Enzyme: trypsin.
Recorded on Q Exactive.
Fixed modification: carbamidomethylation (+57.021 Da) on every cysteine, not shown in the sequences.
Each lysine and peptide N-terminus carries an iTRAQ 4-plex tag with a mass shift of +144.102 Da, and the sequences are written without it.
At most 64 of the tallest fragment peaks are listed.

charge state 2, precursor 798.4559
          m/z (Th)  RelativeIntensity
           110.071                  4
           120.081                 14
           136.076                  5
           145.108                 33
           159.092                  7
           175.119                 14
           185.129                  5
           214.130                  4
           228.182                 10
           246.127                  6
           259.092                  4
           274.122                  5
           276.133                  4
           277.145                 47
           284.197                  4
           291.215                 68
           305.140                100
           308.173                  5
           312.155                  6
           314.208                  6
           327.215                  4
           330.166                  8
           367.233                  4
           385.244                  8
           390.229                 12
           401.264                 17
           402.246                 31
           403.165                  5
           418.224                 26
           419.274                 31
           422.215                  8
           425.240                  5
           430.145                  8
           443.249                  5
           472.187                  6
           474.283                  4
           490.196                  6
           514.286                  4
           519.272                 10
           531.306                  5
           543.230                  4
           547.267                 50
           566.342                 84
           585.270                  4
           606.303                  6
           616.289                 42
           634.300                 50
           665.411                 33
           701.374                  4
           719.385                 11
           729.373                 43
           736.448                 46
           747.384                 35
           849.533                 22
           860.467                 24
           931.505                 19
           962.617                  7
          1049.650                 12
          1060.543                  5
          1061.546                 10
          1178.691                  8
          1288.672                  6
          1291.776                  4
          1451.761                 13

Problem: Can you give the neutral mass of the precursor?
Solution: 1594.897 Da, which is the difference m/z − 1.00728 multiplied by 2.

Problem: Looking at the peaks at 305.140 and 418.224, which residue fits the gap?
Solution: The match is leucine or isoleucine (L/I): gap 113.084, residue mass 113.084.

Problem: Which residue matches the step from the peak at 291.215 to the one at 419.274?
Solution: Observed difference: 128.059. Matching residue: glutamine (Q). Residue mass: 128.059.

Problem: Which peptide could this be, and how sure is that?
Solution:
* CIESLIAVFQK [very high, 99%]

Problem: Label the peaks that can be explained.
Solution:
m/z 120.08: imm. F
m/z 145.11: whole tag
m/z 185.13: IA internal
m/z 276.13: FQ internal
m/z 277.15: a1
m/z 284.20: IAV internal
m/z 291.22: y1
m/z 305.14: b1
m/z 312.16: IES-18 internal
m/z 314.21: SLI internal
m/z 330.17: IES internal
m/z 385.24: SLIA internal
m/z 390.23: a2
m/z 401.26: y2-18
m/z 402.25: y2-17
m/z 418.22: b2
m/z 419.27: y2
m/z 443.25: IESL internal
m/z 519.27: a3
m/z 547.27: b3
m/z 566.34: y3
m/z 606.30: a4
m/z 616.29: b4-18
m/z 634.30: b4
m/z 665.41: y4
m/z 719.39: a5
m/z 729.37: b5-18
m/z 736.45: y5
m/z 747.38: b5
m/z 849.53: y6
m/z 860.47: b6
m/z 931.51: b7
m/z 962.62: y7
m/z 1049.65: y8
m/z 1178.69: y9
m/z 1288.67: b10-17
m/z 1291.78: y10

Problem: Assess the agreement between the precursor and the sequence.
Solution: The m/z should be 798.4571 in theory, so the error is -1.5 ppm.